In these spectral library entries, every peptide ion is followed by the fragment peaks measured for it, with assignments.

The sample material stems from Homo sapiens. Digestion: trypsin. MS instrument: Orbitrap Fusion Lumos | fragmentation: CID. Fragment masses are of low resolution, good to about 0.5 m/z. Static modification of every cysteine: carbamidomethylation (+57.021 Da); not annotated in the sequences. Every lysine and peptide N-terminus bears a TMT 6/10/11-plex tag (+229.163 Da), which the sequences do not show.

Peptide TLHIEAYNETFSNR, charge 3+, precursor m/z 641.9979
• 448.0 → 100 b6 2+
• 412.5 → 59 b5 2+
• 581.4 → 40 b3
• 624.4 → 30 y5
• 630.7 → 27
• 867.4 → 25 y7
• 529.7 → 24 b7 2+
• 586.9 → 24
• 625.5 → 23
• 291.4 → 23 b3 2+
• 868.5 → 21
• 582.4 → 18 b3 isotope
• 515.6 → 17 y8 2+
• 347.9 → 16 b4 2+
• 1031.5 → 15
• 1102.5 → 14
• 753.4 → 14 y6
• 444.4 → 14 b2
• 692.9 → 13
• 1030.5 → 12 y8
• 523.3 → 12 y4
• 701.8 → 11 b10 2+
• 612.4 → 11
• 376.2 → 11 y3
• 651.2 → 11 b9 2+
• 586.3 → 10 b8 2+
• 1231.6 → 10
• 606.4 → 10 y5-H2O
• 1101.6 → 10 y9
• 754.4 → 9
• 620.9 → 7
• 398.5 → 7
• 766.5 → 7
• 694.5 → 7 b4
• 631.5 → 6
• 1230.6 → 6 y10
• 850.5 → 6 y7-NH3
• 524.3 → 6 y4 isotope
• 578.5 → 5
• 577.7 → 5
• 633.3 → 5
• 636.5 → 5
• 572.7 → 5
• 695.5 → 4
• 823.5 → 4 b5
• 1013.5 → 4 y8-NH3
• 621.9 → 4
• 445.4 → 4 b2 isotope
• 851.5 → 4
• 607.2 → 4 y5-H2O isotope
• 627.4 → 4
• 1214.6 → 4
• 672.9 → 4
• 735.3 → 4 y6-H2O
• 610.5 → 4
• 894.6 → 4 b6
• 1014.5 → 3 y8-NH3 isotope
• 664.4 → 3
• 448.9 → 3
• 1084.5 → 3 y9-NH3
• 895.6 → 3
• 1213.6 → 3
• 506.6 → 3
• 809.9 → 3
P(correct): 99%

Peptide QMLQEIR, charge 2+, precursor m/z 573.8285
• 859.5 → 100 b5
• 288.2 → 51 y2
• 757.7 → 51
• 539.0 → 45
• 705.7 → 31
• 565.1 → 29 prec-H2O 2+
• 761.8 → 25
• 552.8 → 22
• 376.3 → 19
• 451.4 → 18
• 972.6 → 15 b6
• 505.5 → 15
• 557.3 → 14
• 988.6 → 12
• 730.5 → 12 b4
• 602.4 → 12 b3
• 489.3 → 11 b2
• 789.5 → 11 y6
• 989.6 → 10
• 746.8 → 10
• 551.9 → 9
• 831.5 → 9 a5
• 992.7 → 9
• 562.1 → 8
• 558.2 → 8
• 385.4 → 8
• 568.0 → 7
• 583.3 → 7
• 676.5 → 7
• 549.6 → 7
• 358.2 → 7 b1
• 541.9 → 7
• 559.1 → 7
• 624.4 → 7
• 340.8 → 7
• 991.6 → 7
• 612.0 → 7
• 175.2 → 7 y1
• 548.2 → 6
• 917.6 → 6
• 758.5 → 6
• 412.4 → 6
• 556.1 → 6
• 230.2 → 6
• 729.4 → 6
• 672.6 → 5
• 860.4 → 5 b5 isotope
• 601.4 → 5
• 990.5 → 5
• 781.5 → 5
• 685.3 → 5
• 658.5 → 5 y5
• 560.1 → 5
• 563.0 → 5
• 554.0 → 4
• 271.2 → 4 y2-NH3
• 430.2 → 4
• 440.2 → 4
• 545.4 → 4 y4
• 555.5 → 4
• 686.8 → 4
• 529.5 → 4
• 540.1 → 4
• 543.0 → 4
P(correct): 98%

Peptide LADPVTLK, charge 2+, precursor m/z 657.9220
• 626.5 → 100 b4
• 529.4 → 97 b3
• 787.6 → 93
• 637.5 → 53
• 530.3 → 53
• 786.6 → 46 y5
• 914.7 → 36
• 402.2 → 35
• 376.3 → 33 y1
• 1158.8 → 32
• 1157.9 → 26
• 645.5 → 25
• 940.6 → 22
• 649.5 → 20
• 1161.8 → 19
• 815.6 → 18
• 643.5 → 18
• 475.3 → 17
• 841.5 → 17
• 1160.8 → 16
• 1086.7 → 14
• 558.4 → 14
• 230.2 → 13
• 640.5 → 12
• 501.3 → 11 a3
• 671.5 → 10 y4-H2O
• 631.7 → 10
• 1159.7 → 10
• 973.7 → 9
• 728.6 → 8
• 489.3 → 6 y2
• 343.2 → 6 b1
• 788.3 → 6
• 758.6 → 5
• 902.6 → 5
• 922.6 → 5
• 588.4 → 5
• 590.4 → 5 y3
• 813.5 → 4
• 330.2 → 4
• 627.5 → 4 b4 isotope
• 315.2 → 4 a1
• 638.3 → 4
• 972.7 → 4 y7
• 377.3 → 4 y1 isotope
• 433.4 → 4
• 473.3 → 4
• 591.5 → 4
• 414.2 → 4 b2
• 635.4 → 4
• 490.3 → 3
• 769.5 → 3 y5-NH3
• 636.4 → 3
• 1143.7 → 3
• 646.5 → 3
• 622.2 → 3
• 842.2 → 3
• 579.4 → 3
• 1140.7 → 3
• 827.6 → 3
• 231.2 → 3
• 1087.6 → 2
• 647.4 → 2
• 1029.7 → 2
P(correct): 98%

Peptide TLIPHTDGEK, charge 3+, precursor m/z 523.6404
• 517.8 → 100 prec-H2O 3+
• 557.4 → 23 b3
• 778.5 → 16 y5
• 677.4 → 13 y4
• 446.9 → 13 b6 2+
• 396.4 → 12 b5 2+
• 504.4 → 11 b7 2+
• 562.4 → 11 y3
• 506.9 → 7 y7 2+
• 511.8 → 7
• 382.4 → 7
• 497.9 → 6 y7-H2O 2+
• 376.3 → 5 y1
• 597.5 → 4 b9 2+
• 495.4 → 4 b7-H2O 2+
• 424.9 → 3
• 444.4 → 3 b2
• 423.8 → 3
• 505.5 → 3
• 235.2 → 2
• 791.5 → 2 b5
• 706.2 → 2
• 654.5 → 2 b4
• 509.1 → 2
• 207.2 → 2
• 432.9 → 2
• 558.4 → 2 b3 isotope
• 779.5 → 1 y5 isotope
• 503.0 → 1
• 760.5 → 1
• 451.3 → 1
• 327.8 → 1
• 374.3 → 1
P(correct): 99%